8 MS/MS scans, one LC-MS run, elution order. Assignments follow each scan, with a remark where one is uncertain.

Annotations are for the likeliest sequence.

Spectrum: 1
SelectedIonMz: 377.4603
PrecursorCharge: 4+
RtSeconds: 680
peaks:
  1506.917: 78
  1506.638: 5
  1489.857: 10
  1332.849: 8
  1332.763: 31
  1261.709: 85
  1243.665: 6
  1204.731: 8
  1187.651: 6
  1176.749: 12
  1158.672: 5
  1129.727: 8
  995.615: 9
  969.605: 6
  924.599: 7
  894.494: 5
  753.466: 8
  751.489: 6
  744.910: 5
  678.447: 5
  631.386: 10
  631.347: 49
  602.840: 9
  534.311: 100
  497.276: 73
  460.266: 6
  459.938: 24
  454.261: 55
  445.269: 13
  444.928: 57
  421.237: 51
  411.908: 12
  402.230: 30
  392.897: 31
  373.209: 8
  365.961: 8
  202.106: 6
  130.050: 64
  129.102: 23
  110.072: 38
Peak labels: 534.311 = b9 2+ | 602.840 = b10 2+ +H | 402.230 = b10 3+ | 1261.709 = b11 +G | 631.347 = b11 2+ | 421.237 = b11 3+ | 454.261 = b12 3+ +V | 130.050 = y1-NH3 | 678.447 = b6-NH3 | 1187.651 = b10-NH3 | 129.102 = a2 | 373.209 = parent-NH3 4+ | 110.072 = imm. H
Best candidate: GVIRRLWADHGVQ
Assignment confidence: 0.85
Close rivals: something else, 0.15
Precursor error: -6.2 ppm
Bonds covered: 4 of 12

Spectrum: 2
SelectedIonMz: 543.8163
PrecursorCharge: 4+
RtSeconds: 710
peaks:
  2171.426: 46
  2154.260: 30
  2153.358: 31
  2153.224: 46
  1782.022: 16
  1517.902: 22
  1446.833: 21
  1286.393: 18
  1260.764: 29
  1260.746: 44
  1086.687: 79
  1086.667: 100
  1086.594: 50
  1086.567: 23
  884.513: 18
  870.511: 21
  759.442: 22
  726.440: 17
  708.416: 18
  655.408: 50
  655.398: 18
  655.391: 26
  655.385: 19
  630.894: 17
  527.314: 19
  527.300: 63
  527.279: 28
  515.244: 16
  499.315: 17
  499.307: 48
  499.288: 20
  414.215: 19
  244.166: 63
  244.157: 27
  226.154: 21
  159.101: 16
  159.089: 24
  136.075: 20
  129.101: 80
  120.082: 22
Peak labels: 244.166 = y2 +PK | 1260.746 = y11 | 1446.833 = y12 +W | 759.442 = y13 2+ +A | 414.215 = b4 | 527.300 = b5 +L | 655.391 = b6 +K | 726.440 = b7 +A | 1782.022 = b16 | 708.416 = b7-H2O | 499.307 = internal LKAW | 120.082 = imm. F | 159.089 = imm. W
Best candidate: GERALKAWSVARLSQKFPK
Assignment confidence: 0.90
Precursor error: +1.5 ppm
Bonds covered: 7 of 18

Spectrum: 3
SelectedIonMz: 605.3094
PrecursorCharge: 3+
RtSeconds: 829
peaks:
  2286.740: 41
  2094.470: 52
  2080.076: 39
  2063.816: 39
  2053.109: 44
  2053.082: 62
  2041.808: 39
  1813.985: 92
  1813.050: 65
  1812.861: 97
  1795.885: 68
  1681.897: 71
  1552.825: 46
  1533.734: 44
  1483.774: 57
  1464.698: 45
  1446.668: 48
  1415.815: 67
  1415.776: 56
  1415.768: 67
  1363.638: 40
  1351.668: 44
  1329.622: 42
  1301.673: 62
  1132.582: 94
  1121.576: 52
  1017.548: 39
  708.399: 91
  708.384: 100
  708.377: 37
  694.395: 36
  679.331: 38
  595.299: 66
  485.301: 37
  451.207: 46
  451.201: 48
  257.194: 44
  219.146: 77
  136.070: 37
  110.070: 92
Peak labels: 1017.548 = b8 | 1132.582 = b9 +D | 595.299 = b10 2+ +G | 1415.768 = b12 +IL | 708.384 = b12 2+ | 1552.825 = b13 +H | 1681.897 = b14 +E | 219.146 = b4-NH3 2+ | 110.070 = imm. H
Best candidate: RALIRDYEDGILHEN
Assignment confidence: 0.85
Close rivals: something else, 0.15
Precursor error: -3.0 ppm
Bonds covered: 6 of 14

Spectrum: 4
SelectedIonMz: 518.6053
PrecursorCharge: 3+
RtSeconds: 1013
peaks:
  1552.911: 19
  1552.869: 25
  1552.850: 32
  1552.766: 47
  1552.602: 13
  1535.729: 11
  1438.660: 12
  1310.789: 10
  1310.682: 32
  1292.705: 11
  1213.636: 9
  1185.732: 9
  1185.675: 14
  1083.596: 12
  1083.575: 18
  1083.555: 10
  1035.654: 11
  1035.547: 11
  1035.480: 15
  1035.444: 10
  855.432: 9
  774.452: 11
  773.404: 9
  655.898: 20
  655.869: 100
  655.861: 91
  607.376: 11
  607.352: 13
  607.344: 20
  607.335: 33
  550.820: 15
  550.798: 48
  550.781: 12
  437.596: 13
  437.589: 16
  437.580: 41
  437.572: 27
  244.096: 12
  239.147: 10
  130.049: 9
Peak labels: 550.798 = y9 2+ | 607.335 = y10 2+ +L | 655.861 = y11 2+ +P | 437.580 = y11 3+ | 244.096 = b3 +GGE | 1083.555 = y9-NH3 | 1292.705 = y11-H2O
Best candidate: GGEPLSYTRFSLAR
Assignment confidence: 0.60
Close rivals: something else, 0.40

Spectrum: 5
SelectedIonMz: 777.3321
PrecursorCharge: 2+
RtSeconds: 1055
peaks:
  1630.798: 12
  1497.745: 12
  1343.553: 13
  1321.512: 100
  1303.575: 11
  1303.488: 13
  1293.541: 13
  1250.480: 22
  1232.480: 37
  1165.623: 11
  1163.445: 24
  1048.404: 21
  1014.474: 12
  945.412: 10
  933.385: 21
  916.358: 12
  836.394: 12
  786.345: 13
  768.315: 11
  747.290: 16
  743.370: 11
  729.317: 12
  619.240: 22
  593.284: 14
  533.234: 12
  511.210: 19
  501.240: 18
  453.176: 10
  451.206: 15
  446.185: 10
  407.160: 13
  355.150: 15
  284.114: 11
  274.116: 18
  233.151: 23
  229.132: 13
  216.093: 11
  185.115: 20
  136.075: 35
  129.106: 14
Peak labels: 233.151 = y2 +LT | 501.240 = b4 | 747.290 = b6 +MD | 933.385 = b7 +W | 1048.404 = b8 +D | 1163.445 = b9 +D | 1250.480 = b10 +S | 1321.512 = b11 +A | 916.358 = b7-NH3 | 1232.480 = b10-H2O | 1303.488 = b11-H2O | 768.315 = parent-H2O 2+
Best candidate: KENEMDWDDSALT
Assignment confidence: 0.99
Precursor error: +9.3 ppm
Bonds covered: 7 of 12

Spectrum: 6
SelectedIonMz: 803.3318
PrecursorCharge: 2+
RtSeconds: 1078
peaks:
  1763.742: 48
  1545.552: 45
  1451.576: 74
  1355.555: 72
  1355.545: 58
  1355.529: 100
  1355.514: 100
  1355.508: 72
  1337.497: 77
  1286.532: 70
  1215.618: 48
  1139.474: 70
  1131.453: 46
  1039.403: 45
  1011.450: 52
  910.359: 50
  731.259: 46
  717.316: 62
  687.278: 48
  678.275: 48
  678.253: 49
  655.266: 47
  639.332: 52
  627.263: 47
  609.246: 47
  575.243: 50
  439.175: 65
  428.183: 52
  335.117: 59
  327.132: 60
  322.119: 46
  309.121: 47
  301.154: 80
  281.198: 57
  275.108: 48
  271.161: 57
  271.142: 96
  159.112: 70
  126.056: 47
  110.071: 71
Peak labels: 1286.532 = b10 | 687.278 = b11 2+ +S | 910.359 = b7-H2O | 1355.529 = b11-H2O | 678.275 = b11-H2O 2+ | 110.071 = imm. H
Best candidate: TDWDHSWTEQSVD
Assignment confidence: 0.60
Close rivals: something else, 0.40

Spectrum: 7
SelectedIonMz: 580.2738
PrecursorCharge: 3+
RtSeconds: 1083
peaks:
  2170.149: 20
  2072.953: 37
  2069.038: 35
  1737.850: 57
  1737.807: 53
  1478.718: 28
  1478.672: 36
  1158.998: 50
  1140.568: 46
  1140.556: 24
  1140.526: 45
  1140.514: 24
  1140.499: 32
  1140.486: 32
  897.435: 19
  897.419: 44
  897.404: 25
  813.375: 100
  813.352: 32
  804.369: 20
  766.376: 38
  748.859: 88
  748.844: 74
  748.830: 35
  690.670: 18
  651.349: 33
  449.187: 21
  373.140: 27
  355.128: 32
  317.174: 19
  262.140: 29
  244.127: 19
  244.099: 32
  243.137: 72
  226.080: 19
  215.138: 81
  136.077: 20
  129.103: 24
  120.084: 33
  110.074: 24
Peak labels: 262.140 = y2 +DK | 651.349 = y5 +KNF | 766.376 = y6 +D | 897.419 = y7 +M | 1140.514 = y9 +GW | 748.844 = y12 2+ +ENI | 813.375 = y13 2+ +E | 243.137 = b2 +IE | 129.103 = y1-H2O | 244.127 = y2-H2O | 317.174 = y5-H2O 2+ | 1478.672 = y12-H2O | 804.369 = y13-H2O 2+ | 215.138 = a2 | 355.128 = internal EEN-H2O | 373.140 = internal EEN
Best candidate: IEENIGWMDKNFDK
Assignment confidence: 0.99
Precursor error: -2.1 ppm
Bonds covered: 7 of 13

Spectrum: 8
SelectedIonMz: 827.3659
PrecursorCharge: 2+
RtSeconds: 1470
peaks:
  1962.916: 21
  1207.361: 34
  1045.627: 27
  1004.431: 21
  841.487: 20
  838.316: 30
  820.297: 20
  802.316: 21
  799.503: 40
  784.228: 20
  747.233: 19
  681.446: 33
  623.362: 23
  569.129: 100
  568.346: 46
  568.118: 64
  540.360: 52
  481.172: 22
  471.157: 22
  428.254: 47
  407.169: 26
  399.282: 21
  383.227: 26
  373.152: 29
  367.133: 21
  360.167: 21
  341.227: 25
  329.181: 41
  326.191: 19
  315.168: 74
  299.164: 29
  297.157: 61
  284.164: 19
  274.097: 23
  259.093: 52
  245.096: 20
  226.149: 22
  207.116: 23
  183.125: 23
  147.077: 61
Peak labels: 147.077 = y1 +Q | 315.168 = b3 +VTN | 428.254 = b4 +I | 259.093 = y2-NH3 | 747.233 = y6-NH3 | 297.157 = b3-H2O | 329.181 = internal TNI
Best candidate: VTNIISFDDEEDEQ
Assignment confidence: 0.60
Close rivals: something else, 0.40

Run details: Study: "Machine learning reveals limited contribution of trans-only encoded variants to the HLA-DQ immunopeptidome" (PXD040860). The sample material stems from Homo sapiens. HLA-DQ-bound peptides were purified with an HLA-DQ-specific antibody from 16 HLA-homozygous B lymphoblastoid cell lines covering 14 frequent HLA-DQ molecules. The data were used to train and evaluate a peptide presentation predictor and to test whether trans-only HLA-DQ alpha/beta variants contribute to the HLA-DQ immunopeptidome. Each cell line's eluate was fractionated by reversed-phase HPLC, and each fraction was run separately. Sample details: run type: fraction series; strain: IHW09004; material: HLA-homozygous B lymphoblastoid cells; medium: RPMI with 15% fetal bovine serum and sodium pyruvate; extract: HLA-DQ-bound peptides (SPVL3 antibody affinity eluate); fraction: RP-HPLC fraction 21. The peptides were analyzed without enzymatic digestion. Measured on TripleTOF 5600.